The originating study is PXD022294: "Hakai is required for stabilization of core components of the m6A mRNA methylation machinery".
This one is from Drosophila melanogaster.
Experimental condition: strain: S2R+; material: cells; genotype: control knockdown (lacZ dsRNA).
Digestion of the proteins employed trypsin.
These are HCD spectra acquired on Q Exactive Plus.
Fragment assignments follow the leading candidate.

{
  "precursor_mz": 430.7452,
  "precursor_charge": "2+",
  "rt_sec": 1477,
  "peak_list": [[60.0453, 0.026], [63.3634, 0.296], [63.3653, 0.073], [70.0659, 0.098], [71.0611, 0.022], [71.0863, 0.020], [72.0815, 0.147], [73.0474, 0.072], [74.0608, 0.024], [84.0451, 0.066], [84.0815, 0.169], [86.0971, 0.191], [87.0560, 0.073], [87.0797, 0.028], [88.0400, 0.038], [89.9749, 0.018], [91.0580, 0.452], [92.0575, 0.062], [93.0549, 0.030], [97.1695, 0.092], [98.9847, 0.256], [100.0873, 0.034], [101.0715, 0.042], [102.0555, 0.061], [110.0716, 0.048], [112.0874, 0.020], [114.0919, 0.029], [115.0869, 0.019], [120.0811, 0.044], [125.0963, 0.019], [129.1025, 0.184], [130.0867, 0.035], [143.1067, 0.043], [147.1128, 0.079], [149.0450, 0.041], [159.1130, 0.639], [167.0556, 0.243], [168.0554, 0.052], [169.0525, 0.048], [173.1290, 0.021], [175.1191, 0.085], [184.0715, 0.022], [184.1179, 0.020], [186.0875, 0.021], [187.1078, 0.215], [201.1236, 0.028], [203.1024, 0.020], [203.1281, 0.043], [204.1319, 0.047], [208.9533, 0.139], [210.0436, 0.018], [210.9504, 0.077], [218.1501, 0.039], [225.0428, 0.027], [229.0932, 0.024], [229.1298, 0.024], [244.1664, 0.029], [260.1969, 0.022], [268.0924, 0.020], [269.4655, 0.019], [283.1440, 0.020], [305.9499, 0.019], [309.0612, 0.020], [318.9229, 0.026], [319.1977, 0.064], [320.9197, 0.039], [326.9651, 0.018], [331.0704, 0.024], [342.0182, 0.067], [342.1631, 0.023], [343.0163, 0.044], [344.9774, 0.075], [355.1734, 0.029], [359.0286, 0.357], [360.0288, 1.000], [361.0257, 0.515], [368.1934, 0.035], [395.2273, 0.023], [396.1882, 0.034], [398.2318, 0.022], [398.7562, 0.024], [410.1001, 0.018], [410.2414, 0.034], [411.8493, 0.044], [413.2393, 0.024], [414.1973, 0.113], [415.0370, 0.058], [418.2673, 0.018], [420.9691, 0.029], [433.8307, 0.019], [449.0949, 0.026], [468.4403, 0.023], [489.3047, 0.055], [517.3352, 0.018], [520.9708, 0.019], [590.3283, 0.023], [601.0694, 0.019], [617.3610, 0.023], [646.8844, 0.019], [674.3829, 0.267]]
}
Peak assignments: 147.1128 (y1); 218.1501 (y2); 319.1977 (y3); 418.2673 (y4); 489.3047 (y5); 617.3610 (y6); 674.3829 (y7); 187.1078 (b2); 129.1025 (y1-H2O); 130.0867 (y1-NH3); 201.1236 (y2-NH3); 60.0453 (a1); 159.1130 (a2); 72.0815 (immonium V); 74.0608 (immonium T); 84.0451 (immonium Q-NH3); 84.0815 (immonium K-NH3); 101.0715 (immonium Q)
Rank 1: SVGQAVTAK
ID confidence: almost certain, 99%
Elemental formula: C36H65N11O13 | Monoisotopic mass: 859.4763 Da | Intensity explained: 26% | Protein match: Scribbler, isoform J (sbb, A0A0B4KEU2) | Protein positions: 1489-1497 | Measured neutral mass: 859.476 Da | Residues the ladder does not order: S1-V2